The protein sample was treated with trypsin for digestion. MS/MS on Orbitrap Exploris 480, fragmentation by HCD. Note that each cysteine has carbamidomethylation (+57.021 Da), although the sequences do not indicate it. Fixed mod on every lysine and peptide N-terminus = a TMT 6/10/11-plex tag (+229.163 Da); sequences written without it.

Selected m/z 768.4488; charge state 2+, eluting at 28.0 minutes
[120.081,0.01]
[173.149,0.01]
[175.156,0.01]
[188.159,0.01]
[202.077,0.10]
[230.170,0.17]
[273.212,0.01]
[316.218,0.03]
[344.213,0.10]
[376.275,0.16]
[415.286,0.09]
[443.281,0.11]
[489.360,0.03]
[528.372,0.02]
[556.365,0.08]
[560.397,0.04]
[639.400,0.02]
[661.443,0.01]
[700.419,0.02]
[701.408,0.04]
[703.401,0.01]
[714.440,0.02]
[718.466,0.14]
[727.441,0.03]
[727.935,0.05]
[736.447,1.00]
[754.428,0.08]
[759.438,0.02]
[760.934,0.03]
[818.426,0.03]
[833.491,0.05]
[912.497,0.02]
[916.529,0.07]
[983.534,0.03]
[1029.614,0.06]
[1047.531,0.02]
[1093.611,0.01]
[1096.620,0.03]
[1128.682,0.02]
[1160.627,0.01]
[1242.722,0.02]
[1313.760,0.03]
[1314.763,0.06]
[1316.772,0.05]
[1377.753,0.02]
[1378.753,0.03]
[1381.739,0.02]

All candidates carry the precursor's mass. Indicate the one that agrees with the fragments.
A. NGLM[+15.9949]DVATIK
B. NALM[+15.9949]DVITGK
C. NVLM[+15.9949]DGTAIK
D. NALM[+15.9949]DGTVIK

C, i.e. NVLM[+15.9949]DGTAIK.

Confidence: 0.99
Annotated peaks: [(376.275, "y1"), (489.360, "y2"), (560.397, "y3"), (661.443, "y4"), (718.466, "y5"), (833.491, "y6"), (1093.611, "y8"), (344.213, "b1"), (443.281, "b2"), (556.365, "b3"), (703.401, "b4"), (818.426, "b5"), (1047.531, "b8"), (1160.627, "b9"), (916.529, "y7-CH4SO"), (1029.614, "y8-CH4SO"), (1128.682, "y9-CH4SO"), (639.400, "b4-CH4SO"), (754.428, "b5-CH4SO"), (912.497, "b7-CH4SO"), (983.534, "b8-CH4SO"), (1096.620, "b9-CH4SO"), (316.218, "a1"), (415.286, "a2"), (528.372, "a3"), (736.447, "parent-CH4SO 2+"), (759.438, "parent-H2O 2+"), (230.170, "intact tag")]